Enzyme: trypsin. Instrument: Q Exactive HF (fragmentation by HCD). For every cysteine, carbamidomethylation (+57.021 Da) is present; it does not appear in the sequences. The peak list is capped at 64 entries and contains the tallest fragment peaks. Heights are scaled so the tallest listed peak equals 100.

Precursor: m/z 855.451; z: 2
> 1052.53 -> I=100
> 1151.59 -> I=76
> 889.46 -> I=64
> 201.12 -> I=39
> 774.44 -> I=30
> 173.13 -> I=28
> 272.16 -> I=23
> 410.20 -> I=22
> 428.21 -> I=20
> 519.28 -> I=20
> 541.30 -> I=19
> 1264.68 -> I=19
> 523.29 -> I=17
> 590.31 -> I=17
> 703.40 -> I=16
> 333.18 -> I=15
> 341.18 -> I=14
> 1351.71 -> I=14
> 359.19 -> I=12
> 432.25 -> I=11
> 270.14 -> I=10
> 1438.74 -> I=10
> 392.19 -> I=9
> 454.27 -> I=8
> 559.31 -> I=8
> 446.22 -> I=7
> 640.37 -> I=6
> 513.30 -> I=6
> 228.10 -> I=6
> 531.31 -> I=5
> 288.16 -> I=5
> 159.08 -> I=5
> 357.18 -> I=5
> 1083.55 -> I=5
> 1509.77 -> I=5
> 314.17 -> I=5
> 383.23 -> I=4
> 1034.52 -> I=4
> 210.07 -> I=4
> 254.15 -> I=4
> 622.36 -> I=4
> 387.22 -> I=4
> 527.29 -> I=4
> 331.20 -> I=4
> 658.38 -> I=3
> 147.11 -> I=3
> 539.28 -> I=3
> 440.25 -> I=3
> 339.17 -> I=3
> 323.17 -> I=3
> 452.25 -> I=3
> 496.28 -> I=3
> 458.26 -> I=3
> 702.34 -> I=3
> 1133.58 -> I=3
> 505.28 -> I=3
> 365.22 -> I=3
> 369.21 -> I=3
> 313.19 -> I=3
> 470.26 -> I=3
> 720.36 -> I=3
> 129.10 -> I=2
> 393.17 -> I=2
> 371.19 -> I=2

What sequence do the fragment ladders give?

The 2+ precursor ion, m/z 855.451, has neutral mass 1708.887 Da.

Stepping through the y ions from the C-terminus, beginning from water plus a proton (19.018):
y1 147.11: +128.09 = K
y ion 333.18: +186.07 = possibly W, or A + D, or E + G
y ion 432.25: +99.07 = V
y ion 519.28: +87.03 = S
y ion 590.31: +71.03 = A
y ion 703.40: +113.09 = L/I
y ion 774.44: +71.04 = A
y ion 889.46: +115.02 = a mass that would fit D
y ion 1052.53: +163.07 = Y
y ion 1151.59: +99.06 = V
y ion 1264.68: +113.09 = L/I
y ion 1351.71: +87.03 = S
y ion 1438.74: +87.03 = S
y ion 1509.77: +71.03 = A
The last y ion falls 200.12 short of MH+, which corresponds to possibly L/I + S, or T + V

b ladder, read from the N-terminal end, beginning with a proton (1.007):
b2 201.12: +200.11 = possibly L/I + S, or T + V
b3 272.16: +71.04 = A
b4 359.19: +87.03 = S
b5 446.22: +87.03 = S
b6 559.31: +113.09 = L/I
b7 658.38: +99.07 = V

What the steps support is (200.11 Da)ASSLVY(115.02 Da)ALASV(186.07 Da)K; they leave the rest open. L = Leu or Ile.

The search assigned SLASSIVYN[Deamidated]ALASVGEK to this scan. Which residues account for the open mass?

SL weighs 200.116, for the gap of 200.11.
N[Deamidated] weighs 115.027, for the gap of 115.02.
GE weighs 186.064, for the gap of 186.07.
The whole peptide comes to 1708.888 Da, against 1708.887 measured.

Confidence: almost certain
Ions assigned: 129.10: y1-H2O, 147.11: y1, 159.08: internal AS, 173.13: a2, 201.12: b2, 254.15: b3-H2O, 270.14: internal SSI-H2O, 272.16: b3, 288.16: internal SSI, 331.20: a4, 333.18: y3, 341.18: b4-H2O, 359.19: b4, 371.19: internal N[Deamidated]ALA, 387.22: internal SSIV, 428.21: b5-H2O, 432.25: y4, 446.22: b5, 519.28: y5, 531.31: a6, 541.30: b6-H2O, 559.31: b6, 590.31: y6, 640.37: b7-H2O, 658.38: b7, 703.40: y7, 774.44: y8, 889.46: y9, 1034.52: y10-H2O, 1052.53: y10, 1133.58: y11-H2O, 1151.59: y11, 1264.68: y12, 1351.71: y13, 1438.74: y14, 1509.77: y15